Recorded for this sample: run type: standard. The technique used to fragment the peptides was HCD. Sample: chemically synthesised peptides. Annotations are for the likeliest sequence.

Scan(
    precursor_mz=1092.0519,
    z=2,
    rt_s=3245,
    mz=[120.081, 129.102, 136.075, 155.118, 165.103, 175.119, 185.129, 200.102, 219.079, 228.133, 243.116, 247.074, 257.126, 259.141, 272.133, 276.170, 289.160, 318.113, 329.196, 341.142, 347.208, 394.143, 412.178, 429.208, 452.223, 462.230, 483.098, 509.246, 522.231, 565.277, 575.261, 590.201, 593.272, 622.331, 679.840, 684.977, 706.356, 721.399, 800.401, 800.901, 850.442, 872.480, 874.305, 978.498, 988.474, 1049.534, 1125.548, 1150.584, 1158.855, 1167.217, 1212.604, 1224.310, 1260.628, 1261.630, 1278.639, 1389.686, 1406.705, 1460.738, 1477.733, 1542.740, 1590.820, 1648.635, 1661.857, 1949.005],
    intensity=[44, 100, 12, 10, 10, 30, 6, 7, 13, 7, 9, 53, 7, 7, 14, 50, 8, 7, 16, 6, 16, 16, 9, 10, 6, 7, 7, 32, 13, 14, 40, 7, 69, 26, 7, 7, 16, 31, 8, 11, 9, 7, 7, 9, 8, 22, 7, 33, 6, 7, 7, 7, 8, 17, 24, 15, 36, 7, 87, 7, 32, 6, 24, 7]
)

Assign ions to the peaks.
175.119 (y1+), 289.160 (y2+), 452.223 (y3+), 509.246 (y4+), 622.331 (y5+), 721.399 (y6+), 850.442 (y7+), 978.498 (y8+), 1049.534 (y9+), 1150.584 (y10+), 1278.639 (y11+), 1406.705 (y12+), 1477.733 (y13+), 1590.820 (y14+), 1661.857 (y15+), 247.074 (b2+), 394.143 (b3+), 522.231 (b4+), 593.272 (b5+), 706.356 (b6+), 272.133 (y2-NH3+), 1260.628 (y11-H2O+), 1261.630 (y11-NH3+), 1389.686 (y12-NH3+), 575.261 (b5-H2O+), 219.079 (a2+), 565.277 (a5+), 185.129 (internal AI), 200.102 (internal AQ), 257.126 (internal QQ), 276.170 (internal FK), 347.208 (internal FKA), 429.208 (internal AQQT), 120.081 (immonium F), 136.075 (immonium Y)

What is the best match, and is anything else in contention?
MDFKAIAQQTAQEVLGYNR
Conf.: very strong
Next best: none close

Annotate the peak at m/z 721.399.
m/z 721.399 is due to y6+, that is, the last 6 residues (VLGYNR), charge 1+.

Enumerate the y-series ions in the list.
y1, y2, y3, y4, y5, y6, y7, y8, y9, y10, y11, y12, y13, y14 and y15.

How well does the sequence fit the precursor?
theoretical_mz=1092.0493; error=+2.4 ppm.

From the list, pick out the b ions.
b2, b3, b4, b5 and b6.